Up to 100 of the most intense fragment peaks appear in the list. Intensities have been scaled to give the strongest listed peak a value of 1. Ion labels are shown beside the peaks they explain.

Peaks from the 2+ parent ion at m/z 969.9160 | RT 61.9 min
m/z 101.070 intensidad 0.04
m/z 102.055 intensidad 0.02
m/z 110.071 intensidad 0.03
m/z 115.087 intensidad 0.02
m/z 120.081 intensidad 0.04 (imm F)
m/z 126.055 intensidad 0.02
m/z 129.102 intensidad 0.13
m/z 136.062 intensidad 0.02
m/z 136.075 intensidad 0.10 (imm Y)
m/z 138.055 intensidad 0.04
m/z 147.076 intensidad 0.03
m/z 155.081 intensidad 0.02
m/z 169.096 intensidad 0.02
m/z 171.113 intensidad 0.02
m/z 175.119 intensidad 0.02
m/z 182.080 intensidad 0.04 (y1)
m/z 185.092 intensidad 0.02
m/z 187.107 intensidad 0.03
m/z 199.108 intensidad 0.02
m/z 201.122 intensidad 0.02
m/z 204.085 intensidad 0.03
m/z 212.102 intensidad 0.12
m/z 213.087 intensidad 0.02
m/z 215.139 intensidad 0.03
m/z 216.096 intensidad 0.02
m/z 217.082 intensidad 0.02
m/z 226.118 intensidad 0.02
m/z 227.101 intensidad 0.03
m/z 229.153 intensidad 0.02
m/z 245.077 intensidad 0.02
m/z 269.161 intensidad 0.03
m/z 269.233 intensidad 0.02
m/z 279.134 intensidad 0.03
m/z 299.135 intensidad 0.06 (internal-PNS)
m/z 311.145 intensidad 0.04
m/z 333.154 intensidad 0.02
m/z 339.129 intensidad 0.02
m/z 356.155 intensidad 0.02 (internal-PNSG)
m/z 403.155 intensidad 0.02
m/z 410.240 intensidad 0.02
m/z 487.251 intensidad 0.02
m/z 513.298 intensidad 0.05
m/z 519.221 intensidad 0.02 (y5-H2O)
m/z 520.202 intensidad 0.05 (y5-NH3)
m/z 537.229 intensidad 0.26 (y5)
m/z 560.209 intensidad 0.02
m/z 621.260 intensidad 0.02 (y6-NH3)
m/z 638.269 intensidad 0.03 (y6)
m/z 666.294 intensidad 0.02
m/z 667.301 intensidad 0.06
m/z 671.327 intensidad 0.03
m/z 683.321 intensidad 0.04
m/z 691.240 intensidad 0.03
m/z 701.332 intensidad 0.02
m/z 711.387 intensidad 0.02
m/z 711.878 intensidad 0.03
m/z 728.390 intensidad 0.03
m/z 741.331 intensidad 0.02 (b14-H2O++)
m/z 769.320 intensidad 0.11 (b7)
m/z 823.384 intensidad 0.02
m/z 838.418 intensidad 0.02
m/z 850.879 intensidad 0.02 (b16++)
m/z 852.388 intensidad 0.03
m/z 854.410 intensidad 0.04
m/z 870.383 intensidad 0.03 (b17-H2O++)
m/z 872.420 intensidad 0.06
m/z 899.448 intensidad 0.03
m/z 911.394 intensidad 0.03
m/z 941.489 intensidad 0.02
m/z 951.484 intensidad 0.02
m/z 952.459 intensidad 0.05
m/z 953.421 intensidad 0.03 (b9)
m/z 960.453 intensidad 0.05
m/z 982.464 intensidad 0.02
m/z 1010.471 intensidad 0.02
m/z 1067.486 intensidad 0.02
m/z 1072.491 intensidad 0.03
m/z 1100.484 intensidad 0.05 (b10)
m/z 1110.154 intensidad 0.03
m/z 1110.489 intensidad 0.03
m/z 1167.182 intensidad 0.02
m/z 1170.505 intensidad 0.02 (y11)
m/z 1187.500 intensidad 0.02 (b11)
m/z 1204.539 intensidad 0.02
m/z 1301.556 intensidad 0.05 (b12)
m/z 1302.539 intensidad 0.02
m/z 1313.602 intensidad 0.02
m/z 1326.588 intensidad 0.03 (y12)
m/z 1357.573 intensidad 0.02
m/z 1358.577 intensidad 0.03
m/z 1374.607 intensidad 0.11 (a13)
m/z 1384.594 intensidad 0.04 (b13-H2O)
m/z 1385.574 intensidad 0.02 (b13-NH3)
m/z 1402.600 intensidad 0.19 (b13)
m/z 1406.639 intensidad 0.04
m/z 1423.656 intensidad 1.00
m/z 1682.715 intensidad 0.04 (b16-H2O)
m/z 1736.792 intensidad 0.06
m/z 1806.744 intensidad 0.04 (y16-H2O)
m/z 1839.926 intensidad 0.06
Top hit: GGYDGYRPSFSNTPNSGY
Certainty: 99%
Modified residues: none
Molecular formula: C85H115N23O30
Bonds covered: 9 of 17
Order not shown by the fragments: G1-Y6, P8-S9, P14-S16

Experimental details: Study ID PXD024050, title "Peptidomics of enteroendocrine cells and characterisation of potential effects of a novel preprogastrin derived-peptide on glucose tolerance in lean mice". Sample from Mus musculus. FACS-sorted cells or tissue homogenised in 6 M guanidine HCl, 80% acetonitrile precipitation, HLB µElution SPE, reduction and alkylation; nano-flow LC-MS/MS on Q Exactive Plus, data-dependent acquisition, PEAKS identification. No protease was used to prepare these peptides.